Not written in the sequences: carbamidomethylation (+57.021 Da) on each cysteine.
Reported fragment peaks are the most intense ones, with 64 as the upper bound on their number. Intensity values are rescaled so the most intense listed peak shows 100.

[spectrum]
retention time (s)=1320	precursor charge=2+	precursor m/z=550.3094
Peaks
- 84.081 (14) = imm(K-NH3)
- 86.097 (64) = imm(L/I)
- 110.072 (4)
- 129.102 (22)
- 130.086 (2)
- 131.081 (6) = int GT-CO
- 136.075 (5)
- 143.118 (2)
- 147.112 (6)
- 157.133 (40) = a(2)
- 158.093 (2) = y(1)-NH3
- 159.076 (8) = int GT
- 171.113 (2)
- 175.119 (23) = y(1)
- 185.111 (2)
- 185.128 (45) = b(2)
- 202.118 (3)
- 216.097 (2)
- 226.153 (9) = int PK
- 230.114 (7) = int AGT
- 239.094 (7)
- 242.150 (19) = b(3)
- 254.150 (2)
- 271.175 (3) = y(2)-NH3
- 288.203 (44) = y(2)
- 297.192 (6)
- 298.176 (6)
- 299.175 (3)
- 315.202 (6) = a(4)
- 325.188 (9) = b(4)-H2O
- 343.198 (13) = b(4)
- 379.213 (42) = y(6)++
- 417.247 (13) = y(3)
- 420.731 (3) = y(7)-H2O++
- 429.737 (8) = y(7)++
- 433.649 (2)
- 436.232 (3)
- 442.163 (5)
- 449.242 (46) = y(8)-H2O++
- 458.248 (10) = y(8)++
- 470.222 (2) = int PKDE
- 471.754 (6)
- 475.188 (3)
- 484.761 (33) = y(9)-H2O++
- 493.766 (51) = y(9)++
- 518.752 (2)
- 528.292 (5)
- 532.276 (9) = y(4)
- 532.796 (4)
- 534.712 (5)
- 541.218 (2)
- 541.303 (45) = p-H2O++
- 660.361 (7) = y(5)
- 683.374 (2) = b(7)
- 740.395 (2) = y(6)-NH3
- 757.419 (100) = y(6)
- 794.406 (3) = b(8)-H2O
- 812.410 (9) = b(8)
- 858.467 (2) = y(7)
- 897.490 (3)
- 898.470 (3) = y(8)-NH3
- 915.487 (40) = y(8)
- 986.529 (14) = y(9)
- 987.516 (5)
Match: IAGTPKDEIR (high)
PTMs: none | Calculated monoisotopic mass: 1098.6033 Da | Error: +0.8 ppm | Explained intensity: 87% | Bonds covered: 9 of 9 | Measured neutral mass: 1098.604 Da

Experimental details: Proteins were proteolysed with trypsin.